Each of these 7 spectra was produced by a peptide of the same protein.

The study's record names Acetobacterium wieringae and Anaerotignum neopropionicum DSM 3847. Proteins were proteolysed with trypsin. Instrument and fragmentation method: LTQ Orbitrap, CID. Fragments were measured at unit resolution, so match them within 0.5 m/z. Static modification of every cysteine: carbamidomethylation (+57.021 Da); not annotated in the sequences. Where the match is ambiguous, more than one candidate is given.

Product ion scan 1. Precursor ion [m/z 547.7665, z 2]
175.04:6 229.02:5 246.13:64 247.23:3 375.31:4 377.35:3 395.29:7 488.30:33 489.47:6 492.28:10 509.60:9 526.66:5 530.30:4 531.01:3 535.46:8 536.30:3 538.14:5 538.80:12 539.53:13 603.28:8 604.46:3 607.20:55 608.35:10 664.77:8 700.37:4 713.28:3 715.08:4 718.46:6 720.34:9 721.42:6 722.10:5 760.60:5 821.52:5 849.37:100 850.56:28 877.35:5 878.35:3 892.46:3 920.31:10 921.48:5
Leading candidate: YGRDDIEAR
Conf.: 0.99
Explained peaks: y(1) 175.04 | y(2)-NH3 229.02 | y(2) 246.13 | y(3) 375.31 | y(4) 488.30 | y(4)+i 489.47 | b(4) 492.28 | p-H2O(2+) 538.80 | p-NH3(2+) 539.53 | y(5) 603.28 | y(5)+i 604.46 | b(5) 607.20 | b(5)+i 608.35 | y(6)-H2O 700.37 | y(6) 718.46 | b(6) 720.34 | b(7) 849.37 | b(7)+i 850.56 | a(8) 892.46 | b(8) 920.31 | b(8)+i 921.48

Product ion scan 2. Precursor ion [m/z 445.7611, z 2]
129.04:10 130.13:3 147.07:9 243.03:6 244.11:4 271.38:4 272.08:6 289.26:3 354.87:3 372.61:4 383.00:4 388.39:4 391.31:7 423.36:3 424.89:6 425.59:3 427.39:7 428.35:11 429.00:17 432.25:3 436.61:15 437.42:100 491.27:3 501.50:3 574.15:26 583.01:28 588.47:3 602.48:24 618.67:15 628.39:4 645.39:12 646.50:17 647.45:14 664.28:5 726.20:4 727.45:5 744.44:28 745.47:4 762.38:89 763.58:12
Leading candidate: KCTIAAVK
Conf.: 0.99
Explained peaks: y(1)-H2O 129.04 | y(1) 147.07 | b(2)-NH3 272.08 | b(2) 289.26 | y(4) 388.39 | p-H2O(2+) 436.61 | y(6) 602.48 | b(6)-NH3 628.39 | b(6) 645.39 | b(7)-NH3 727.45 | b(7) 744.44 | y(7) 762.38 | y(7)+i 763.58

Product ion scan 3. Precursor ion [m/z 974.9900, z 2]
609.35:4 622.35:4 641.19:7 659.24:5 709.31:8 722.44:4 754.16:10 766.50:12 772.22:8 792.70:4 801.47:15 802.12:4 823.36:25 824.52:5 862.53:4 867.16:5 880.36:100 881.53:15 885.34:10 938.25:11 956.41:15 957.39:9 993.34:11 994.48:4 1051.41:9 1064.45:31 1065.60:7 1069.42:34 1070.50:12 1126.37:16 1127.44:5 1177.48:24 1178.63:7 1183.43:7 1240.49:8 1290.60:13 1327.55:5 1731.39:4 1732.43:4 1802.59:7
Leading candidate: EFAPDVIIAIGGGSAM(ox)DAAK
Conf.: 0.99
Explained peaks: y(6) 622.35 | b(6)-H2O 641.19 | b(6) 659.24 | y(7) 709.31 | b(7)-H2O 754.16 | y(8) 766.50 | b(7) 772.22 | y(17)(2+) 801.47 | y(9) 823.36 | y(9)+i 824.52 | b(8)-H2O 867.16 | y(10) 880.36 | y(10)+i 881.53 | b(8) 885.34 | b(9)-H2O 938.25 | b(9) 956.41 | b(9)+i 957.39 | y(11) 993.34 | y(11)+i 994.48 | b(10)-H2O 1051.41 | y(12) 1064.45 | y(12)+i 1065.60 | b(10) 1069.42 | b(10)+i 1070.50 | b(11) 1126.37 | b(11)+i 1127.44 | y(13) 1177.48 | y(13)+i 1178.63 | b(12) 1183.43 | b(13) 1240.49 | y(14) 1290.60 | b(14) 1327.55

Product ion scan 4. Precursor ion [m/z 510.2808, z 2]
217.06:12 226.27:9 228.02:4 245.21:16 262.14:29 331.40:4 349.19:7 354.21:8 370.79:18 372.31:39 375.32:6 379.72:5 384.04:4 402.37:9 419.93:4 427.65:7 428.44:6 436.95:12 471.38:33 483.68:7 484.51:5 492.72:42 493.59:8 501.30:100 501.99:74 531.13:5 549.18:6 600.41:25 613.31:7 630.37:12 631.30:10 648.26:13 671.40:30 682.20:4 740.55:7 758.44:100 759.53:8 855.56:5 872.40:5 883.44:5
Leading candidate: FNSAEVPKK
Conf.: 0.99
Explained peaks: b(2)-NH3 245.21 | b(2) 262.14 | b(3) 349.19 | y(3)-H2O 354.21 | y(7)-H2O(2+) 370.79 | y(3) 372.31 | y(7)(2+) 379.72 | y(8)(2+) 436.95 | y(4) 471.38 | p-H2O(2+) 501.30 | b(5) 549.18 | y(5) 600.41 | b(6)-H2O 630.37 | b(6) 648.26 | y(6) 671.40 | y(7)-H2O 740.55 | y(7) 758.44 | y(7)+i 759.53 | y(8) 872.40

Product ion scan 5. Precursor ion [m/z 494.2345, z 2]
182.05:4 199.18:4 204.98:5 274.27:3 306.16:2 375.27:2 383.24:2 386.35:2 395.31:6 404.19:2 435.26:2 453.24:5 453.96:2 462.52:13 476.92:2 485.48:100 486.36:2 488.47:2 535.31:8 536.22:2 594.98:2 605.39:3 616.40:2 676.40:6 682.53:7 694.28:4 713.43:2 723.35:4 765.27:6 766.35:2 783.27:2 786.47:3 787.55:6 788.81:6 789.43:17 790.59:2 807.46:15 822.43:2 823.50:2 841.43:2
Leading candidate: M(ox)GTFPQYK
Conf.: 0.95
Explained peaks: b(2) 204.98 | b(4) 453.24 | p-H2O(2+) 485.48 | y(4) 535.31 | y(4)+i 536.22 | y(5) 682.53 | y(6)-H2O 765.27 | y(6) 783.27

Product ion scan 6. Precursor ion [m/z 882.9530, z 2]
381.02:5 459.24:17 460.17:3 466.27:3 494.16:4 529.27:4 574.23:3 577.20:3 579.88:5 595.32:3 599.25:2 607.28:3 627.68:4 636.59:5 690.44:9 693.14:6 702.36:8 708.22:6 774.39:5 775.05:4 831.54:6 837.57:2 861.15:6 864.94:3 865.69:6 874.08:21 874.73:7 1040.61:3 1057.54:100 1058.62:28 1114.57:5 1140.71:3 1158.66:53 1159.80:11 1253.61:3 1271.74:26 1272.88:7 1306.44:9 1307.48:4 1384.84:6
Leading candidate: GCYILTPEEKDKVGR
Conf.: 0.99
Explained peaks: b(3) 381.02 | y(4) 459.24 | y(4)+i 460.17 | a(4) 466.27 | b(4) 494.16 | y(9)(2+) 529.27 | y(5) 574.23 | y(10)(2+) 579.88 | b(5) 607.28 | y(11)(2+) 636.59 | b(6)-H2O 690.44 | y(12)(2+) 693.14 | y(6) 702.36 | b(6) 708.22 | y(13)(2+) 774.39 | y(7) 831.54 | p-H2O(2+) 874.08 | y(9)-NH3 1040.61 | y(9) 1057.54 | y(9)+i 1058.62 | y(10) 1158.66 | y(10)+i 1159.80 | y(11)-H2O 1253.61 | y(11) 1271.74 | y(11)+i 1272.88 | b(11) 1306.44 | b(11)+i 1307.48 | y(12) 1384.84

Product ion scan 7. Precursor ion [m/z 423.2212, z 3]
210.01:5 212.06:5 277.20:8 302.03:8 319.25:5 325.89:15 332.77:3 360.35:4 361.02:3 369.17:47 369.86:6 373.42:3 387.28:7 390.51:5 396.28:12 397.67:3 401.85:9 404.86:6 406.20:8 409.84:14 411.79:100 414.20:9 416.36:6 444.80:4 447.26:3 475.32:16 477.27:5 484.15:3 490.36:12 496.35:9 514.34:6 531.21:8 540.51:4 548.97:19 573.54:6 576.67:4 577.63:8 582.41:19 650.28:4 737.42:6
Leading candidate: NGM(ox)IVSPHPTAK
Conf.: 0.99
Explained peaks: y(6)(2+) 325.89 | y(7)(2+) 369.17 | y(8)-H2O(2+) 409.84 | b(4)-H2O 414.20 | y(4) 416.36 | y(9)(2+) or b(9)(2+) 475.32 | b(5)-NH3 514.34 | b(5) 531.21 | y(10)(2+) 548.97 | y(6) 650.28 | y(7) 737.42

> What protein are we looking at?
Aldehyde-alcohol dehydrogenase (adhE, A0A136WFY6, Anaerotignum neopropionicum).

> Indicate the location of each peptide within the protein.
NGMIVSPHPTAK (148-159), KCTIAAVK (160-167), GCYILTPEEKDKVGR (284-298), EFAPDVIIAIGGGSAMDAAK (551-570), YGRDDIEAR (709-717), FNSAEVPKK (768-776), MGTFPQYK (777-784).

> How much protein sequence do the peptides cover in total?
81 of the 880 residues, or 9%.